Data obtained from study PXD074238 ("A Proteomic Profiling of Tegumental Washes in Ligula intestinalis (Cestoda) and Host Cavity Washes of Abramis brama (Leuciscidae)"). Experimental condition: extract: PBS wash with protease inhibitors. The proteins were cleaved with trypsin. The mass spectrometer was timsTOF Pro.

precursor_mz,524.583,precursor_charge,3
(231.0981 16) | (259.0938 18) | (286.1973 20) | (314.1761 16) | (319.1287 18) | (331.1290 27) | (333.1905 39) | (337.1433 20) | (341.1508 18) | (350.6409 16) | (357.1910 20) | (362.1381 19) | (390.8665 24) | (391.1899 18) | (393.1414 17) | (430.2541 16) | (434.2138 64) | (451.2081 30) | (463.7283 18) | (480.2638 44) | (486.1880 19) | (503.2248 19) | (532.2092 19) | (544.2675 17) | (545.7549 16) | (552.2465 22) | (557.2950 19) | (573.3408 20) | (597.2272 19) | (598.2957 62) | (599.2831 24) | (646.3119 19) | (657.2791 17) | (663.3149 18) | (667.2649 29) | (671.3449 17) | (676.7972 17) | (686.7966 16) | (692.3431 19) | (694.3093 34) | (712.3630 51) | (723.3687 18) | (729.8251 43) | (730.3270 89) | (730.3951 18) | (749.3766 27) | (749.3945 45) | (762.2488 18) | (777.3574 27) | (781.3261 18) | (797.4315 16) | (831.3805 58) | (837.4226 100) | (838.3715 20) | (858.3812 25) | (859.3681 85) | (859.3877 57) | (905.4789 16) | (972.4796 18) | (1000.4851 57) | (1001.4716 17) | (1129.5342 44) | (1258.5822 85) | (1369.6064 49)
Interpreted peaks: [(837.4226, "y6"), (1258.5822, "y9"), (1000.4851, "y7"), (1369.6064, "y10-H2O"), (1129.5342, "y8"), (480.2638, "y3"), (729.8251, "y11 2+"), (333.1905, "y2"), (694.3093, "y10 2+"), (723.3687, "y5"), (393.1414, "internal YND"), (314.1761, "b3")]
Peptide matches:
1) IAEEQ(+0.98)YNDKFWK, probability 98%
Modifications: deamidation on Q5; Chemical formula: C73H102N16O23; Explained intensity: 28%; Bond coverage: 9 of 11; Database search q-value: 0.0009